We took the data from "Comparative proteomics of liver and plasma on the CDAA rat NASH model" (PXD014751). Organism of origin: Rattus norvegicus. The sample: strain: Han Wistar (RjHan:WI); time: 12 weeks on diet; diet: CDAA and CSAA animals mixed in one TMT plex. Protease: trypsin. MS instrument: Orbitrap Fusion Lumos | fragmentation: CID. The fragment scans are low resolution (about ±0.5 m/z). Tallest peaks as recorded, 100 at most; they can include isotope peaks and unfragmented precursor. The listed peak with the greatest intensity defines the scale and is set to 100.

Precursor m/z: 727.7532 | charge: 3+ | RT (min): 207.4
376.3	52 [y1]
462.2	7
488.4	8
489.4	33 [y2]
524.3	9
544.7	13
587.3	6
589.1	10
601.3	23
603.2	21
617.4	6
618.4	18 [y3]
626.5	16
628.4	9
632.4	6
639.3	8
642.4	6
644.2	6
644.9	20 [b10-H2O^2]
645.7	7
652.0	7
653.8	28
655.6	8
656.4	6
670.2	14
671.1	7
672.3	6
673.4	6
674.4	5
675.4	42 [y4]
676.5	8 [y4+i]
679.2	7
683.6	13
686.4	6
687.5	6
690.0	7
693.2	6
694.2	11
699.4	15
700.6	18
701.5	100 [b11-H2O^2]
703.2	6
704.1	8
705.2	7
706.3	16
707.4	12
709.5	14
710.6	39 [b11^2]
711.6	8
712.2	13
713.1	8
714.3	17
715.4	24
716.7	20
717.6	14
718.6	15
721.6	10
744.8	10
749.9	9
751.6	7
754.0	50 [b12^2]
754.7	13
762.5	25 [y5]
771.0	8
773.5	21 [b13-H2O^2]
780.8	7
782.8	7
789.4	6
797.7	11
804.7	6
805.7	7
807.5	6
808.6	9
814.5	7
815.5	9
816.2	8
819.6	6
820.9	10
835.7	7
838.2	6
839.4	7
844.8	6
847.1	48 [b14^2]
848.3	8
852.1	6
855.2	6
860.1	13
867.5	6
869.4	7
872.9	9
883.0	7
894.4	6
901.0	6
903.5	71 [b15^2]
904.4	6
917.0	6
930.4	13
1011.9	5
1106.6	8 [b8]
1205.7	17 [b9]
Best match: (+229.16)-NVNSTLTFVTLSGELK(+229.16)
Reliability: high
Precursor error: -3.7 ppm | Explained intensity: 41% | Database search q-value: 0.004 | Neutral mass: 2180.238 Da | Residues the ladder does not order: N1-F8, T10-L11